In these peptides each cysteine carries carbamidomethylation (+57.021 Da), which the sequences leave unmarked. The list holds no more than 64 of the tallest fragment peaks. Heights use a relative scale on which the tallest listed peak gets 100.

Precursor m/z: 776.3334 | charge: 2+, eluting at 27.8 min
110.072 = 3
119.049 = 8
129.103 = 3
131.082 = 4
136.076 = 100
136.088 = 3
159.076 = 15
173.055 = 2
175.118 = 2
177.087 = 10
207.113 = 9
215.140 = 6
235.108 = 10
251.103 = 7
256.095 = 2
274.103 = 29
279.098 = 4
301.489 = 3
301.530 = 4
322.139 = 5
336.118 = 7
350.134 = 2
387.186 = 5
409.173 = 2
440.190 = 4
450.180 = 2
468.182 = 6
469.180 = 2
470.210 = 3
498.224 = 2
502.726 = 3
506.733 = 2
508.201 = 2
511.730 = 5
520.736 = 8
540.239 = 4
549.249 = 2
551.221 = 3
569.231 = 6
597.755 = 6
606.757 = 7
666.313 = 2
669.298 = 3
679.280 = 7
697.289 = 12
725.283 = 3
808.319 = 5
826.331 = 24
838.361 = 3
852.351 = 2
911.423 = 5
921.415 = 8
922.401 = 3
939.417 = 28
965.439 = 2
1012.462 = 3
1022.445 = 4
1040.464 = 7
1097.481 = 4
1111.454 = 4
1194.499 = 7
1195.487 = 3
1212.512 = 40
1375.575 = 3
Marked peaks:
177.087  y2
159.076  b2
274.103  b3
468.182  b5
569.231  b6
697.289  b8
826.331  b9
939.417  b10
470.210  b10^2
1040.464  b11
520.736  b11^2
1097.481  b12
549.249  b12^2
1212.512  b13
606.757  b13^2
1375.575  b14
322.139  y3-H2O
256.095  b3-H2O
551.221  b6-H2O
679.280  b8-H2O
808.319  b9-H2O
1022.445  b11-H2O
511.730  b11-H2O^2
540.239  b12-H2O^2
1194.499  b13-H2O
597.755  b13-H2O^2
131.082  a2
440.190  a5
669.298  a8
911.423  a10
1012.462  a11
173.055  int(GD)
207.113  int(YA-CO)
215.140  int(LT)
235.108  int(YA)
251.103  int(DY-CO)
279.098  int(DY)
336.118  int(GDY)
350.134  int(DYA)
387.186  int(LTGD)
110.072  immonium H
136.076  immonium Y
Candidate: TGDGHTGAELTGDYAS
Reliability: near certain
Modified residues: none
Calculated mass: 1550.6485 Da
Bonds covered: 11 of 15
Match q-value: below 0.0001

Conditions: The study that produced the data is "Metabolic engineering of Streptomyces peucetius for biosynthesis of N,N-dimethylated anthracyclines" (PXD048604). Sample origin: Streptomyces peucetius subsp. caesius. Enzyme: trypsin. The peptide ions were fragmented by HCD; the mass spectrometer was Q Exactive HF.